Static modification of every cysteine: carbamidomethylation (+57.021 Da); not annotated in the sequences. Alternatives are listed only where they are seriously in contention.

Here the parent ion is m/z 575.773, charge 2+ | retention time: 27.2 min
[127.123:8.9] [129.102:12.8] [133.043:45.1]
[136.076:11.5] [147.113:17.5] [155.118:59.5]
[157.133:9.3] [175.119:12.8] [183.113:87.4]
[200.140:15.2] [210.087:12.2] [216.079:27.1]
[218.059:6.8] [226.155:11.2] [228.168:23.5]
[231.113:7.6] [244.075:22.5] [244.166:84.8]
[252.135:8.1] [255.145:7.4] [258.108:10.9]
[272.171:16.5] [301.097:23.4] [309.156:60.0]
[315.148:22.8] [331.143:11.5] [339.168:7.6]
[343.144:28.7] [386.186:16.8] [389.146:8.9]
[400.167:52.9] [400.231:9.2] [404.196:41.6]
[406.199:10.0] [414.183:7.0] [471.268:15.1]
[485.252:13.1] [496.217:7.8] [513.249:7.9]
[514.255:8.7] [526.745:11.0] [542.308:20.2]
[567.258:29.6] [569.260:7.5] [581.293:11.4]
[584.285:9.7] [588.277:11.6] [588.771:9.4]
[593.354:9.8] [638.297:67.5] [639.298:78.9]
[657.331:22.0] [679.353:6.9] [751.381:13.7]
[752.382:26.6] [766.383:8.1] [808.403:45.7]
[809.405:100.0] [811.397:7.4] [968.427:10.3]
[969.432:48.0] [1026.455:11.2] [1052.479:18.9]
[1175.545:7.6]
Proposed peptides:
#1 (+26.02)-VGCGIAYCPK | 0.90
Calculated monoisotopic mass: 1149.5311 Da
Neutral mass: 1149.531 Da
Order not fixed by the main ion series: V1-G2
Labelled peaks: 129.102 [y1-H2O] | 133.043 [imm(C(cam))] | 136.076 [imm(Y)] | 147.113 [y1] | 155.118 [a2] | 183.113 [b2] | 218.059 [GC internal] | 226.155 [y2-H2O] | 244.166 [y2] | 315.148 [a3] | 331.143 [CGI internal] | 343.144 [b3] | 386.186 [y3-H2O] | 400.167 [b4] | 404.196 [y3] | 485.252 [a5] | 513.249 [b5] | 567.258 [y4] | 584.285 [b6] | 638.297 [y5] | 751.381 [y6] | 808.403 [y7] | 968.427 [y8]

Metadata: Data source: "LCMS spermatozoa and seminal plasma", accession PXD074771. The sample under study is from Equus caballus. Recorded for this sample: material: seminal plasma. The protease here was trypsin. MS2 spectra: HCD, acquired on Q Exactive HF.